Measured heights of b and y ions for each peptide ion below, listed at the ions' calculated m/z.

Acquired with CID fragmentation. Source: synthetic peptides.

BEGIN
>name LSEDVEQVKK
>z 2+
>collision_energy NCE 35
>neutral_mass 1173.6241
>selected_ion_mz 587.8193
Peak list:
531.277		100 y9 2+
487.761		47 y8 2+
730.446		46 y6
845.473		41 y7
974.515		35 y8
631.377		27 y5
445.193		18 b4
900.431		17 b8
502.335		14 y4
423.240		11 y7 2+
1028.526		11 b9
1061.547		10 y9
544.261		10 b5
201.123		10 b2
275.208		8 y2
374.276		8 y3
365.727		7 y6 2+
673.304		6 b6
801.362		4 b7
514.767		4 b9 2+
330.166		3 b3
316.192		2 y5 2+
END

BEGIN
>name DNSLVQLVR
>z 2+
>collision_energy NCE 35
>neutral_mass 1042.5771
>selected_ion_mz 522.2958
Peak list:
614.398		100 y5
515.330		69 y4
814.515		37 y7
430.193		28 b4
869.473		27 b8
727.482		21 y6
387.271		21 y3
230.077		21 b2
274.187		20 y2
175.119		17 y1
770.404		14 b7
317.109		14 b3
657.320		7 b6
529.262		7 b5
464.782		5 y8 2+
407.761		3 y7 2+
307.703		1 y5 2+
364.245		1 y6 2+
258.169		1 y4 2+
END

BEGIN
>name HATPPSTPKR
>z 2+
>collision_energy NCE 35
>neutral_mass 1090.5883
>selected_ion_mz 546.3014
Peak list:
782.452		100 y7
883.500		89 y8
209.103		59 b2
501.314		48 y4
685.399		33 y6
310.151		26 b3
591.289		20 b6
504.257		18 b5
400.267		13 y3
303.214		7 y2
588.346		6 y5
954.537		5 y9
175.119		2 y1
END

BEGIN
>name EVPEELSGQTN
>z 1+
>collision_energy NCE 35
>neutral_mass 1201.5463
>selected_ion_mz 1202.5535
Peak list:
974.443		100 y9
969.452		29 b9
1070.500		24 b10
784.372		10 b7
697.340		8 b6
619.305		5 y6
748.347		4 y7
841.394		4 b8
506.221		2 y5
584.256		1 b5
455.214		1 b4
877.390		1 y8
1073.511		1 y10
419.188		1 y4
END